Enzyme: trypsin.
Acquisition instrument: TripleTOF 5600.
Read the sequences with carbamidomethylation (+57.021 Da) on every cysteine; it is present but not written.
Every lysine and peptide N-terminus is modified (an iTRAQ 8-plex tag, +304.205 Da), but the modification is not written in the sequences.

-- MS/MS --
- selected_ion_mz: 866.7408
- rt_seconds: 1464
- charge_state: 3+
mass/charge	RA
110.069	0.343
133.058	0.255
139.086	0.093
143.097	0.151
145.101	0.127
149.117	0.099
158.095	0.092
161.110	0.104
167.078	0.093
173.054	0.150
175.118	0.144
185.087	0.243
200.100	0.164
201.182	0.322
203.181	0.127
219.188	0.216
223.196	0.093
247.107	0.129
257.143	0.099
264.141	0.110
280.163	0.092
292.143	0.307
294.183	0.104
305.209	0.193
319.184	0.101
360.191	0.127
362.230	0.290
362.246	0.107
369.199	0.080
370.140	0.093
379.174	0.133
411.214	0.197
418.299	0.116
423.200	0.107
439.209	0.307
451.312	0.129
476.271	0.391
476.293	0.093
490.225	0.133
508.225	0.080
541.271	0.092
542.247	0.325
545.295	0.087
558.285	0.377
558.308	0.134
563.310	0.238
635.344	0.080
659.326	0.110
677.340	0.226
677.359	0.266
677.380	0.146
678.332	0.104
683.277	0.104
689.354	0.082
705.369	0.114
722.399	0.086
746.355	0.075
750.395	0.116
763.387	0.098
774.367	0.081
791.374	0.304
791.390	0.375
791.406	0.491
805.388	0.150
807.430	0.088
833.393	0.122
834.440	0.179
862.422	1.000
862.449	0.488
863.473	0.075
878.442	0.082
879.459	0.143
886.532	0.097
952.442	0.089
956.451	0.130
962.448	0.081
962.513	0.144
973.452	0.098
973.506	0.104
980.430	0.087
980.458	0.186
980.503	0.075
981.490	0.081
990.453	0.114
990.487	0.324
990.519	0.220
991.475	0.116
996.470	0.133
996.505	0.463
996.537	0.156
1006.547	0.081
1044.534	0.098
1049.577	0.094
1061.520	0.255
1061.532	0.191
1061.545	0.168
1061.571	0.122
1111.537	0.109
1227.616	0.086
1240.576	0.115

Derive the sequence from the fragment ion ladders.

The precursor at m/z 866.7408, charge 3+, has a neutral mass of 2597.201 Da.

Series: y; read from: C-terminus; start: water plus a proton (19.018):
y1 133.058: +114.040 = N
y(n) 247.107: +114.049 = maybe N, or G + G
y(n) 360.191: +113.084 = L/I
y(n) 558.285: +198.094 = a gap that could be P + T
y(n) 705.369: +147.084 = F
y(n) 996.505: +291.136 = a gap that could be Q + Y
y(n) 1111.537: +115.032 = D
y(n) 1240.576: +129.039 = E
How far from the last y ion to MH+? 1357.63 = unidentified residues

The b-ion series, read from the N-terminus, with a start of 1.007 (one proton):
b1 362.230: +361.223 = G with the terminal +304.21
b2 476.271: +114.041 = N
b3 563.310: +87.039 = S
b4 677.359: +114.049 = N
b5 791.390: +114.031 = N
b6 862.422: +71.032 = A
b7 990.487: +128.065 = Q
b8 1061.532: +71.045 = A

Between the cleavages of b 1061.532 and y 1240.576, by the precursor mass: 297.11 = a gap that could be C(+57.02) + H

That gives GNSNNAQA[gap 297.11]ED[gap 291.136]F[gap 198.094]L[gap 114.049]N; these steps do not settle the rest. L is written for L/I.

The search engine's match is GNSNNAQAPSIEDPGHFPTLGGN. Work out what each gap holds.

297.11 Da is PSI, whose residues add up to 297.169.
291.136 Da is PGH, whose residues add up to 291.133.
198.094 Da is PT, whose residues add up to 198.100.
114.049 Da is GG, whose residues add up to 114.043.
Total: 2597.241 Da calculated, 2597.201 Da from the precursor.

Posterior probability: 99%
Interpreted peaks: 862.422 -> b(6), 996.505 -> y(10), 476.271 -> b(2), 558.285 -> y(6), 791.390 -> b(5), 110.069 -> immonium H, 542.247 -> PSIED internal, 990.487 -> b(7), 292.143 -> PGH internal, 439.209 -> PGHF internal, 362.230 -> b(1), 677.359 -> b(4), 133.058 -> y(1), 563.310 -> b(3), 1061.532 -> b(8), 834.440 -> a(6), 173.054 -> y(2)-NH3, 490.225 -> y(10)-NH3 2+, 247.107 -> y(3), 360.191 -> y(4), 1240.576 -> y(12), 705.369 -> y(7), 1111.537 -> y(11), 973.452 -> b(7)-NH3, 541.271 -> y(6)-NH3, 952.442 -> y(19)-H2O 2+, 545.295 -> b(3)-H2O, 1227.616 -> b(10)-H2O, 774.367 -> b(5)-NH3